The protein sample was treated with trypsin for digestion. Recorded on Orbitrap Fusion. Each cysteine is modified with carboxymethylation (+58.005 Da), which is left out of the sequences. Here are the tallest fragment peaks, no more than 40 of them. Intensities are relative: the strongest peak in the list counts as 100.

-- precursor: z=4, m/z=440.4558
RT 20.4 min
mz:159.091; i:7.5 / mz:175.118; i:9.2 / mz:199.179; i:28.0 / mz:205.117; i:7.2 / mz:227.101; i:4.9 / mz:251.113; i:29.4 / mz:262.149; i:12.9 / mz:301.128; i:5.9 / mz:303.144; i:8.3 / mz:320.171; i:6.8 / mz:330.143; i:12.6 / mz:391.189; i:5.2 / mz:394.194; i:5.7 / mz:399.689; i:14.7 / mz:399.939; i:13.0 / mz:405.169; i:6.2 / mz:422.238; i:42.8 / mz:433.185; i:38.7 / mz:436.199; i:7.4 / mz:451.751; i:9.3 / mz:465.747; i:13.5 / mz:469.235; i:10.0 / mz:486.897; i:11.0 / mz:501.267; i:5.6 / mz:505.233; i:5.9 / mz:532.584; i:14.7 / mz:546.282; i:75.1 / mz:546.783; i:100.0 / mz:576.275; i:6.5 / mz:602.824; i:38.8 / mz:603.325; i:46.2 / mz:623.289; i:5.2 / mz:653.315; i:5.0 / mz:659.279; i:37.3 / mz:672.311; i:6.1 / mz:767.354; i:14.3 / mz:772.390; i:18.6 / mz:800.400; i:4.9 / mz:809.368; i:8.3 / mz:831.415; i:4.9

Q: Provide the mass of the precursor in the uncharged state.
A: 1757.794 Da [(m/z − 1.00728) × 4].

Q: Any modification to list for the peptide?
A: None to report.

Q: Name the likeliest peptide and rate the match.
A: {"YHDRDVWKPEPCR": "99%"}

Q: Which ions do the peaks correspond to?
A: 175.118 is y_1, 433.185 is y_3, 659.279 is y_5, 330.143 is y_5 2+, 394.194 is y_6 2+, 486.897 is y_11 3+, 532.584 is y_12 3+, 399.689 is y_12 4+, 301.128 is b_2, 436.199 is prec-NH3 4+, 159.091 is immonium W, 399.939 is y_12 4+ 13C